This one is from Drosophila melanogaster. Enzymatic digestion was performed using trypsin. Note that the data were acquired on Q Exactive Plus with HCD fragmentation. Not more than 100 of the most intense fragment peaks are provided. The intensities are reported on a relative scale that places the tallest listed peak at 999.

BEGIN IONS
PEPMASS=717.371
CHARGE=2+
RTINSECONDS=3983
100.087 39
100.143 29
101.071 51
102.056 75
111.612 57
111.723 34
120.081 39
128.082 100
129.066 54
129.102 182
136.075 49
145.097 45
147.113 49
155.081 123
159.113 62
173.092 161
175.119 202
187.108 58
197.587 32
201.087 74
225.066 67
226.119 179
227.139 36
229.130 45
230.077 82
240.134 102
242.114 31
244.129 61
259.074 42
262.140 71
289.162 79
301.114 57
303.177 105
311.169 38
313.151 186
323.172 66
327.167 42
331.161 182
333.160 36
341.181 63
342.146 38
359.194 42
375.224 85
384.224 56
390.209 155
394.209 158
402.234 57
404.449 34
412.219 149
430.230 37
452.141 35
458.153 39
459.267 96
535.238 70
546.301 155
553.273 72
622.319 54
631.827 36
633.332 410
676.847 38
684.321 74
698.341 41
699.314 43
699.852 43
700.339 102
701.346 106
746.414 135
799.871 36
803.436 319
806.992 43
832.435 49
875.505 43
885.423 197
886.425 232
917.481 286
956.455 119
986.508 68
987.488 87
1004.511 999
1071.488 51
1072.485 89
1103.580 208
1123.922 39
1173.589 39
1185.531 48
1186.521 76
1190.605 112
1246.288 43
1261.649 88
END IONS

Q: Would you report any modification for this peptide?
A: No modifications to list.

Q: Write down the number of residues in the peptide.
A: Peptide length = 15 residues.

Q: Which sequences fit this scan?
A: {"ATASVSNGLSSGVQR": 0.99}

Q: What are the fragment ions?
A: [(175.119, "y(1)+"), (303.177, "y(2)+"), (459.267, "y(4)+"), (546.301, "y(5)+"), (633.332, "y(6)+"), (746.414, "y(7)+"), (803.436, "y(8)+"), (917.481, "y(9)+"), (1004.511, "y(10)+"), (1103.580, "y(11)+"), (1190.605, "y(12)+"), (1261.649, "y(13)+"), (173.092, "b(2)+"), (244.129, "b(3)+"), (331.161, "b(4)+"), (430.230, "b(5)+"), (986.508, "y(10)-H2O+"), (987.488, "y(10)-NH3+"), (1173.589, "y(12)-NH3+"), (622.319, "y(13)-H2O++"), (155.081, "b(2)-H2O+"), (226.119, "b(3)-H2O+"), (313.151, "b(4)-H2O+"), (412.219, "b(5)-H2O+"), (145.097, "a(2)+"), (402.234, "a(5)+"), (159.113, "internal-SV-CO"), (187.108, "internal-SV"), (359.194, "internal-TASV"), (101.071, "imm(Q)")]

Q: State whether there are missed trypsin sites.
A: Count: 0.

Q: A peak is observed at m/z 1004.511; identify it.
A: m/z 1004.511 represents y(10)+, namely the last 10 residues (SNGLSSGVQR), charge 1+.